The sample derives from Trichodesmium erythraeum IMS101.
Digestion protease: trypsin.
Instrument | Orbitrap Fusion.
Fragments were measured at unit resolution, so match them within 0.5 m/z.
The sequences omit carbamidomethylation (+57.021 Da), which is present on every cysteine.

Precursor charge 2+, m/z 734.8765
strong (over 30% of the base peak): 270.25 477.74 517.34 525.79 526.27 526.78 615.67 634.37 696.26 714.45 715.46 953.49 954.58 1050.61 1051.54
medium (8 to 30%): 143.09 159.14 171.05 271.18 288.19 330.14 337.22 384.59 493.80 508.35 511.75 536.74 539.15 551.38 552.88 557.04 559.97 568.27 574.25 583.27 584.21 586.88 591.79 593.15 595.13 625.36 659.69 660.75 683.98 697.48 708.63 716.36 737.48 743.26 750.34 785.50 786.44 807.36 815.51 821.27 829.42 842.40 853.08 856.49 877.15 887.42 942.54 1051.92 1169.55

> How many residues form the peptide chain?
15 amino acid residues.

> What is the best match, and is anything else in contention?
TSVMPPAAPPTASNK 99%

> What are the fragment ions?
* 714.45 = y7
* 1050.61 = y11
* 270.25 = b3-H2O
* 953.49 = y10
* 526.27 = y11^2
* 1051.54 = y11 iso1
* 715.46 = y7 iso1
* 954.58 = y10 iso1
* 477.74 = y10^2
* 737.48 = b8-H2O
* 856.49 = y9
* 785.50 = y8
* 288.19 = b3
* 171.05 = b2-H2O

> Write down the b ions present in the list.
b3.

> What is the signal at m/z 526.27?
Peak at m/z 526.27, assigned y11^2: the last 11 residues (PPAAPPTASNK), charge 2+.

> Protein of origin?
Biotin carboxyl carrier protein of acetyl-CoA carboxylase (Tery_1314, Q116D5), residues 74 to 88.

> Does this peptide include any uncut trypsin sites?
No site was missed.